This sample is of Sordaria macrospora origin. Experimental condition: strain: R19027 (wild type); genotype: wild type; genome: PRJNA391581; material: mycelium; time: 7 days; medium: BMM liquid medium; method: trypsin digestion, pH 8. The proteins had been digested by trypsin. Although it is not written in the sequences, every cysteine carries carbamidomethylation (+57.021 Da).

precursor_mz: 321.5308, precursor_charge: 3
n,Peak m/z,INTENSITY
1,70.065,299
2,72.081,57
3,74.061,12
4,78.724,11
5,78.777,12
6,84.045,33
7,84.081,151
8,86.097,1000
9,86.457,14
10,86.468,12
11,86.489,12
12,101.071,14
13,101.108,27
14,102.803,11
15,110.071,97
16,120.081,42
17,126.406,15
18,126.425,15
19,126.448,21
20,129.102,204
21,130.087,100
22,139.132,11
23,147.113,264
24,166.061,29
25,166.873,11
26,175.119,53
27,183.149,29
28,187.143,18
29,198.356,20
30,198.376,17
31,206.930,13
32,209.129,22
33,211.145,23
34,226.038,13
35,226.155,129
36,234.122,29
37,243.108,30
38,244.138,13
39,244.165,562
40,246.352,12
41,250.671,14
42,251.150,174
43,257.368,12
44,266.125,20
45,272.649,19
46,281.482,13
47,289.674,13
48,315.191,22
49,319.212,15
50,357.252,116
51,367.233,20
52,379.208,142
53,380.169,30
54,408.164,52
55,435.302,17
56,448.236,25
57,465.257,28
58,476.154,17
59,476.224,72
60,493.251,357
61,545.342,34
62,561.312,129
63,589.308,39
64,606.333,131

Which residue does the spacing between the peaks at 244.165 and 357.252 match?
Delta = 113.087; match: leucine or isoleucine (L/I) (residue mass 113.084).

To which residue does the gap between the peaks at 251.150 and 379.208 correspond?
The difference is 128.058, which corresponds to glutamine (Q), residue mass 128.059.

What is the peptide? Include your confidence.
IHQNLLPK
How sure: confident, 99%

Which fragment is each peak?
imm(P): 70.065
y1++: 74.061
imm(Q-NH3): 84.045
imm(K-NH3): 84.081
imm(L/I): 86.097
imm(Q): 101.071
imm(K): 101.108
imm(H): 110.071
y1-H2O+: 129.102
y1-NH3+: 130.087
y1+: 147.113
internal LP-CO: 183.149
internal LP: 211.145
y2-H2O+: 226.155
internal QN: 243.108
y2+: 244.165
b2+: 251.150
internal HQ: 266.125
y3+: 357.252
b3+: 379.208
internal HQN: 380.169
a4+: 465.257
b4-NH3+: 476.224
b4+: 493.251
b5-NH3+: 589.308
b5+: 606.333

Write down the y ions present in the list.
y1, y2 and y3.

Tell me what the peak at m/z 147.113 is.
At m/z 147.113 the ion is y1+, which denotes the last residue (K), charge 1+.

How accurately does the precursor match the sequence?
The m/z calculates to 321.5309, so the error is -0.3 ppm.

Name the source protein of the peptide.
Histone H2A (SMACR_08324, A0A8S8ZQ39), residues 114 to 121 (not unique: other genes encoding it, 1).